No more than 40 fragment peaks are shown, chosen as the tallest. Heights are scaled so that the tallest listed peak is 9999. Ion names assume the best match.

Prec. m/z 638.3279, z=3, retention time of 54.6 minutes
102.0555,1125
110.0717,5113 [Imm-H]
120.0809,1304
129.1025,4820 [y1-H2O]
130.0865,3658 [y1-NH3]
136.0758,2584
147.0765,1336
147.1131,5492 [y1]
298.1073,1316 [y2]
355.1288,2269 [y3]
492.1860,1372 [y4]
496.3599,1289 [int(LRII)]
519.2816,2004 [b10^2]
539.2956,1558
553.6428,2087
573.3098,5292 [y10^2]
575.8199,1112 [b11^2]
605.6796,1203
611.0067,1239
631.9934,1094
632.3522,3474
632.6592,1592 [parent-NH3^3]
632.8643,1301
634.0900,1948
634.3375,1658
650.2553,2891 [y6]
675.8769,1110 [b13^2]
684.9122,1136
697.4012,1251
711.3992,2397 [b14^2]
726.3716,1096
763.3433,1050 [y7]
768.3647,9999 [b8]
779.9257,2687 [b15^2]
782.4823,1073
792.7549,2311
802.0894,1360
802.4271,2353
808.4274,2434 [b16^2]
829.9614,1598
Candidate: GGDRVPADLRIISAHGC[+47.9847]K (probable)
Modified residues: trioxidation on C17
Chemical formula: C78H133N27O27S
Theoretical neutral mass: 1911.9585 Da
Error: +1.8 ppm
Intensity explained: 63%
Cleavages seen: 9 of 17
Protein match: Sodium/potassium-transporting ATPase subunit alpha-3 (Atp1a3, Q6PIC6)
Organism: Mus musculus
Observed mass: 1911.962 Da
Order not fixed by the main ion series: G1-D8, L9-R10

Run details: This one is from Mus musculus. Sample details: strain: C57BL/10J; extract: SDS lysate, MED FASP LysC and trypsin digest. Digested with trypsin. Instrument = Q Exactive HF; fragmentation = HCD.